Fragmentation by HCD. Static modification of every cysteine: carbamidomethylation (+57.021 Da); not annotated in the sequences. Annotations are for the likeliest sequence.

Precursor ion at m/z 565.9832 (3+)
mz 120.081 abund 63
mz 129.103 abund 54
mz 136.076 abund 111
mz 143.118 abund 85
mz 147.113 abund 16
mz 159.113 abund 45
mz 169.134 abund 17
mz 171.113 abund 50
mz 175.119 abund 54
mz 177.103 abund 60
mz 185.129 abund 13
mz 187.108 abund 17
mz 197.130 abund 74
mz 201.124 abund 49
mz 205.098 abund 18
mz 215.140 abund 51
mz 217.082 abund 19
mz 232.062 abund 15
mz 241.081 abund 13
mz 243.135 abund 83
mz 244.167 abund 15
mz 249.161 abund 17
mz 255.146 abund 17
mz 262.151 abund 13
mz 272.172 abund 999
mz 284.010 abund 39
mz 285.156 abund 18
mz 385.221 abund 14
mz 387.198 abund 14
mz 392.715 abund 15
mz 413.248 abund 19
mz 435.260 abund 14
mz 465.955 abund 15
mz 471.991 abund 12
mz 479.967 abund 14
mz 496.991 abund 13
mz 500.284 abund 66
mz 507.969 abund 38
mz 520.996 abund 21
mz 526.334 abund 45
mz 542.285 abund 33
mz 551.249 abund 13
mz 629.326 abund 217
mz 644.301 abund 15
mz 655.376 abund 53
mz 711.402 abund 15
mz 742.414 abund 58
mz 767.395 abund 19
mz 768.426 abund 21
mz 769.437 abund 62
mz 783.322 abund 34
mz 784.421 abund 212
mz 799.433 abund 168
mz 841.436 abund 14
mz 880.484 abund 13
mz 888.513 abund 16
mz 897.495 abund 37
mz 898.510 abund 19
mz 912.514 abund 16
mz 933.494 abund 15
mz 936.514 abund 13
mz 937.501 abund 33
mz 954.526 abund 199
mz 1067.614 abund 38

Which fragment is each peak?
143.118 internal-LG-CO, 171.113 internal-LG, 175.119 y1, 215.140 internal-LE-CO, 243.135 internal-LE, 255.146 y2-NH3, 272.172 y2, 285.156 internal-NLG, 387.198 y3, 392.715 b7++, 413.248 b4, 500.284 y4, 526.334 b5, 629.326 y5, 655.376 b6, 742.414 y6, 767.395 b7-NH3, 784.421 b7, 799.433 y7, 880.484 b8-NH3, 897.495 b8, 912.514 y8, 936.514 b9-H2O, 937.501 b9-NH3, 954.526 b9, 1067.614 b10

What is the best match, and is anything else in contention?
KNLGLEELGIELDPR, 99%

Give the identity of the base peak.
The peak at m/z 272.172 belongs to y2, i.e. the last 2 residues (PR), charge 1+.

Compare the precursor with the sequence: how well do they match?
Error in ppm: +4.4 (calculated m/z 565.9807).

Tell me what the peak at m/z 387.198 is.
m/z 387.198 is identified as y3, representing the last 3 residues (DPR), charge 1+.

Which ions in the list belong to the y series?
y1, y2, y3, y4, y5, y6, y7 and y8.